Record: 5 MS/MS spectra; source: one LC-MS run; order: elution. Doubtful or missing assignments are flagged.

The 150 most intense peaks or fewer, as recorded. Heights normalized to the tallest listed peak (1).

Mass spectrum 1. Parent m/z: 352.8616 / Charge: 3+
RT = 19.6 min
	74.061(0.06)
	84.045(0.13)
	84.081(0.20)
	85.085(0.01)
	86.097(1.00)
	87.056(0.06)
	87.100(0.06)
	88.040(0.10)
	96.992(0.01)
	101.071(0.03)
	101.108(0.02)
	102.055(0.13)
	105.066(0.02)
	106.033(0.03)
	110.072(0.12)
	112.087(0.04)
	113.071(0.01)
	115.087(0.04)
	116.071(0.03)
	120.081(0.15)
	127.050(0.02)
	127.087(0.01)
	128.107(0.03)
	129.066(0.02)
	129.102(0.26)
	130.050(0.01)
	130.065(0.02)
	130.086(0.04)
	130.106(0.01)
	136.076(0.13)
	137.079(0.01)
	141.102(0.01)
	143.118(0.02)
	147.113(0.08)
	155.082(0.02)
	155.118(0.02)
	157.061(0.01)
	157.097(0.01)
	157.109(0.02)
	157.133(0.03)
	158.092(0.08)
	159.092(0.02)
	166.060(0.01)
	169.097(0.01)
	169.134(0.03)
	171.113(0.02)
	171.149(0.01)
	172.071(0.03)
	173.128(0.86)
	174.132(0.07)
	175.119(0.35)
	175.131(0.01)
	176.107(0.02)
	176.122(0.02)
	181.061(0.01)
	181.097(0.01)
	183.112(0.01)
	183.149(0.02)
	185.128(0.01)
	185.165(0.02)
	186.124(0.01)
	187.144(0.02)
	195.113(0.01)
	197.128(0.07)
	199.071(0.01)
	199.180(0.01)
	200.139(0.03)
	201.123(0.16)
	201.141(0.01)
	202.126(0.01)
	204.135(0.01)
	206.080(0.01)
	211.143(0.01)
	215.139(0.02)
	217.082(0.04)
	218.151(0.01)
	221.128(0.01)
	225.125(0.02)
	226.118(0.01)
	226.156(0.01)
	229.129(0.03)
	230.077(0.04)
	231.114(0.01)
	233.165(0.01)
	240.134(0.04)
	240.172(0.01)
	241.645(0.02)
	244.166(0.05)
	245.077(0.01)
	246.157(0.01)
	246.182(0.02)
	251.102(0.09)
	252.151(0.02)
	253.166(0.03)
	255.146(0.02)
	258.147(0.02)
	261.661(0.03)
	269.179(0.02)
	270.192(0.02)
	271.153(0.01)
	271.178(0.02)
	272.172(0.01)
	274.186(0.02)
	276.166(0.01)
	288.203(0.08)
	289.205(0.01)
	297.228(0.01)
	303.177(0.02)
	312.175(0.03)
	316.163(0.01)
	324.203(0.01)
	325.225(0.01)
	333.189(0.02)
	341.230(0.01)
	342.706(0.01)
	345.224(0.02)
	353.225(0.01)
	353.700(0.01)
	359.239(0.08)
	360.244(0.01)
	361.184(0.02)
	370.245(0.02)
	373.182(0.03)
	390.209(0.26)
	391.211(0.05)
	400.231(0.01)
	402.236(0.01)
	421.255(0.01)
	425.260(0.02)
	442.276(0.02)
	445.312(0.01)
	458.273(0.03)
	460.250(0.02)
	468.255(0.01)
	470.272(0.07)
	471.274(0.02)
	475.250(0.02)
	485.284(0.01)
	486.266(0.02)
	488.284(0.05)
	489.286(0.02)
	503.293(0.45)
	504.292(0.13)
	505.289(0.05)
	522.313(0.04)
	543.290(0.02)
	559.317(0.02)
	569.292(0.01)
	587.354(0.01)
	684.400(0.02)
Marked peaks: y1 175.12 | y2 288.20 | y3 359.24 | y4 488.28 | y5 587.35 | y6 684.40 | y6++ 342.71 | b2 245.08 | b5 569.29 | y1-H2O 157.11 | y1-NH3 158.09 | y2-H2O 270.19 | y2-NH3 271.18 | y3-H2O 341.23 | y4-H2O 470.27 | a1 88.04 | a2 217.08 | KPV internal 325.23 | imm. E-H2O 84.05 | imm. K-NH3 84.08 | imm. L/I 86.10 | imm. K 101.11 | imm. E 102.06 | imm. R-NH3 112.09 | imm. K-NH3 13C 85.09 | imm. L/I 13C 87.10 | y1 13C 176.12 | y2 13C 289.21 | y3 13C 360.24 | y4-H2O 13C 471.27 | y4 13C 489.29
Best match: DEKPVEAIR - 0.85

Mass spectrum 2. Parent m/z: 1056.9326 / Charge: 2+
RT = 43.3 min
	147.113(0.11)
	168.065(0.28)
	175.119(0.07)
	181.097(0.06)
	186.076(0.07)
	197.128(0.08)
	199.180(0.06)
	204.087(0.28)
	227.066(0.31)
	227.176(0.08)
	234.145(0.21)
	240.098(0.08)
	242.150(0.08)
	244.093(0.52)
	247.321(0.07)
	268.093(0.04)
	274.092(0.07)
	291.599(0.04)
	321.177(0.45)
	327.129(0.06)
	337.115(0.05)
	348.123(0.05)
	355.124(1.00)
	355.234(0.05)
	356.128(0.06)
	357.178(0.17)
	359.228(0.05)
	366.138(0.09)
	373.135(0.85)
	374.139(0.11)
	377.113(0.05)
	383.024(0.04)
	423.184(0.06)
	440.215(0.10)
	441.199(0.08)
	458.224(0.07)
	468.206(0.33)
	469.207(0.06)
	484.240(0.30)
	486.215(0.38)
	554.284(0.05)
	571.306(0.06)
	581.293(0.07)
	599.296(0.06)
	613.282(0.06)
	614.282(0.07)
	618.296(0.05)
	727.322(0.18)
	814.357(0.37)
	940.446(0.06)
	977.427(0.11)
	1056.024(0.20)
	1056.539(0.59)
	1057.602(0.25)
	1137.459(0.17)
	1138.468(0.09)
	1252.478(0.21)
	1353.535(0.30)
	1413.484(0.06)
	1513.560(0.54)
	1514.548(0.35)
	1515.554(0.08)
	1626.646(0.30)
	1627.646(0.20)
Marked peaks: no ion series assigned
Best match: unidentified

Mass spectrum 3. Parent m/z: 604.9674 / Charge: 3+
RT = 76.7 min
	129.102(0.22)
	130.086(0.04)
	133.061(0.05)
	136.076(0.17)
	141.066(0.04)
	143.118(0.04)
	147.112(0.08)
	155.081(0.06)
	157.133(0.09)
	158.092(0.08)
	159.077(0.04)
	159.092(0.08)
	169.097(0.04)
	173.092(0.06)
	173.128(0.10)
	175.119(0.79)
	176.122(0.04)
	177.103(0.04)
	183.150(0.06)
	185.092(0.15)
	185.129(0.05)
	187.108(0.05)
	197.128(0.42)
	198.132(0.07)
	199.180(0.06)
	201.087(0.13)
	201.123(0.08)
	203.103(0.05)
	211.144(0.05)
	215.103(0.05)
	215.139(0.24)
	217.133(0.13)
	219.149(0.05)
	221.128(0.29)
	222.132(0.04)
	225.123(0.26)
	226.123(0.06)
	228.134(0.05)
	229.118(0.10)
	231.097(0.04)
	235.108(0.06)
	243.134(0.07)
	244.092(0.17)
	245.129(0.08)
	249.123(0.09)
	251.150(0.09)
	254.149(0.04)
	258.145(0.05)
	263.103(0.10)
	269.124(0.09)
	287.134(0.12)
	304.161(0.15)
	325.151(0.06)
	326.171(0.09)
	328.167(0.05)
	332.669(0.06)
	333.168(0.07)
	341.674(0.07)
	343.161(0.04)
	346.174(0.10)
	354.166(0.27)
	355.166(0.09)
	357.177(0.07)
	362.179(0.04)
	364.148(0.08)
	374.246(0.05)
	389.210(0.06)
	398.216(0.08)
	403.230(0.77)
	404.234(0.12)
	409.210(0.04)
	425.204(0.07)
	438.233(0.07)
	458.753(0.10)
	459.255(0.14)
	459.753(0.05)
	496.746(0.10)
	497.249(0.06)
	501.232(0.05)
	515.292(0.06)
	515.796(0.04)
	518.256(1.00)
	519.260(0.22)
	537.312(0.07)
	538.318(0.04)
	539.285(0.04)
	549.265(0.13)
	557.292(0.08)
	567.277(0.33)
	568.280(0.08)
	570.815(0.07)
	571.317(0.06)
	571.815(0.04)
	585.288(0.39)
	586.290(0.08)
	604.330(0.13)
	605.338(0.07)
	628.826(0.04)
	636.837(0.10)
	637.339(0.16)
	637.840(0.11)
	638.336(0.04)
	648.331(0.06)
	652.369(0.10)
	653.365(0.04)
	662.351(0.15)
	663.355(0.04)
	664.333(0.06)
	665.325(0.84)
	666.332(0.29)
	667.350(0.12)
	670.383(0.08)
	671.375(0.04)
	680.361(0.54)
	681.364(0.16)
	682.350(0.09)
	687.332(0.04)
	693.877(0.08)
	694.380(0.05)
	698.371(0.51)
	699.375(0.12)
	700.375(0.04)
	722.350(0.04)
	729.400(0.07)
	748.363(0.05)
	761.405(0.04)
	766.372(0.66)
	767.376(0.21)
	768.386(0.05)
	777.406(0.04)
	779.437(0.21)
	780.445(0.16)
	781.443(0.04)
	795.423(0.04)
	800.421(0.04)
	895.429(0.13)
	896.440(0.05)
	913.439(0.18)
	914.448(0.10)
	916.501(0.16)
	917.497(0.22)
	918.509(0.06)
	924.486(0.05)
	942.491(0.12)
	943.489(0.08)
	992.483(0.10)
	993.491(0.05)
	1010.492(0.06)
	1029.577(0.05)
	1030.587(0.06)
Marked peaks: no ion series assigned
Best match: unknown

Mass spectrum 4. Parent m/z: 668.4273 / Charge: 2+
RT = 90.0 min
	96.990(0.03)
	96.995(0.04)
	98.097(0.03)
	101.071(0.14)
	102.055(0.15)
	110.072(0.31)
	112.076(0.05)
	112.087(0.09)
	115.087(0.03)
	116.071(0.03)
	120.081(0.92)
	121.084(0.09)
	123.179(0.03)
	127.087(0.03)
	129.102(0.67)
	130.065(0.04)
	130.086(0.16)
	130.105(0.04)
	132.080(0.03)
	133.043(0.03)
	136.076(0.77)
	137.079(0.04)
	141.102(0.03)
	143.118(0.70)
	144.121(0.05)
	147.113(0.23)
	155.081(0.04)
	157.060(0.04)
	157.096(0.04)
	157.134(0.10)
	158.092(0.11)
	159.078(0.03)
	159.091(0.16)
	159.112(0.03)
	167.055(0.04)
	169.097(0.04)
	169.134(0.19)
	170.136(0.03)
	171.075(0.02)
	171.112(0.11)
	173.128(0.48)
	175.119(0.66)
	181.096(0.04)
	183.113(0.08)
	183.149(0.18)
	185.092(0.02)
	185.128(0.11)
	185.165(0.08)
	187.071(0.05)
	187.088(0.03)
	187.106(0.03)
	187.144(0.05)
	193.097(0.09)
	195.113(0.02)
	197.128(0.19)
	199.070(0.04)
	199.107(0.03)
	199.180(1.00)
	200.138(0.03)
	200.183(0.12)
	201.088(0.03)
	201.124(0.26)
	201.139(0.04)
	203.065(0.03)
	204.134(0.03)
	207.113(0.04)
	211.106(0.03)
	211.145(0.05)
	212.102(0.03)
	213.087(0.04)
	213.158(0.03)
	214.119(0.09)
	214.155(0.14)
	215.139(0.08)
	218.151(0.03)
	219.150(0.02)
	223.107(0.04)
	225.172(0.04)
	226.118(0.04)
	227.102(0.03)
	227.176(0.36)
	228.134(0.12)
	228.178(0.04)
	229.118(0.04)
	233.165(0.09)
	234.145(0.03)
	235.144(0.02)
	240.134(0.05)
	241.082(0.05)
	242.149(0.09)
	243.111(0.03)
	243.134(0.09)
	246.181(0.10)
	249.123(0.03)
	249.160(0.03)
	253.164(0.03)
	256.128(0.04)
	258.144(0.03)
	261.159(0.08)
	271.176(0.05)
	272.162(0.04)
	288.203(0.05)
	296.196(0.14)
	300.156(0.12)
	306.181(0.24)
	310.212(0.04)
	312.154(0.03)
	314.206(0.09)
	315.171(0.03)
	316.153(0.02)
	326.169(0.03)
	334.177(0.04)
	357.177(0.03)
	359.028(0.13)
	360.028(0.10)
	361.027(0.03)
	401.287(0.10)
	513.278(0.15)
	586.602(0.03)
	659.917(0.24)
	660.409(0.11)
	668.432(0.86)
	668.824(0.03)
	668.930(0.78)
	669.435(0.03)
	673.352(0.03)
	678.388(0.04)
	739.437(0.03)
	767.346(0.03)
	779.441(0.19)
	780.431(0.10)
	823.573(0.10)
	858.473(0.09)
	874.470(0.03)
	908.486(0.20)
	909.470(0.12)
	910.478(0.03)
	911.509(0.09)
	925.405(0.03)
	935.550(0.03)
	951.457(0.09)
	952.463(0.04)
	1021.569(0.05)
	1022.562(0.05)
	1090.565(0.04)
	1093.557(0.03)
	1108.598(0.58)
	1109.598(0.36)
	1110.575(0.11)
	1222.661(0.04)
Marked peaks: y1 175.12 | y2 288.20 | y3 401.29 | y7 823.57 | b4 513.28 | y1-NH3 158.09 | y2-NH3 271.18 | b2-NH3 253.16 | precursor-NH3++ 659.92 | imm. Q 101.07 | imm. R-NH3 112.09
Best match: RIQDLIPVLLR - 0.40

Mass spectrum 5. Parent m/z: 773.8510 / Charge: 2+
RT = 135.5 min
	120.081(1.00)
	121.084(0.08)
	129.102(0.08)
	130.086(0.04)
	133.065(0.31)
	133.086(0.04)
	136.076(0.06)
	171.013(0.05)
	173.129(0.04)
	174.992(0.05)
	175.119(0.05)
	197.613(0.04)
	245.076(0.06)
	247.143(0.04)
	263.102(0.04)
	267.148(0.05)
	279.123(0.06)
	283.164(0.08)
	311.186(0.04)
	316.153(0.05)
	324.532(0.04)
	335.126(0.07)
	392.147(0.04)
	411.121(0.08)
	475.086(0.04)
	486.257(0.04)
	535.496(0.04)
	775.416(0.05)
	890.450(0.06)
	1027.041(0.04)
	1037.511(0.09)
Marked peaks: no ion series assigned
Best match: unidentified

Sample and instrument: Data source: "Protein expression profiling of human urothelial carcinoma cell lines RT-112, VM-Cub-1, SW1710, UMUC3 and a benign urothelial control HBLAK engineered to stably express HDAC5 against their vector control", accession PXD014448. The sample was obtained from Homo sapiens. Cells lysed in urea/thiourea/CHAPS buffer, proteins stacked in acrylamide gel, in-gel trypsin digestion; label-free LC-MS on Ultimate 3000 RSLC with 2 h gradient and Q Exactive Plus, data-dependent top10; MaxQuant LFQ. Experimental condition: strain: HBLAK; material: cultured cells; genotype: empty vector control; health: benign urothelial; medium: CnT-Prime epithelial culture medium. The digest was prepared with trypsin. Fragmentation mode: HCD.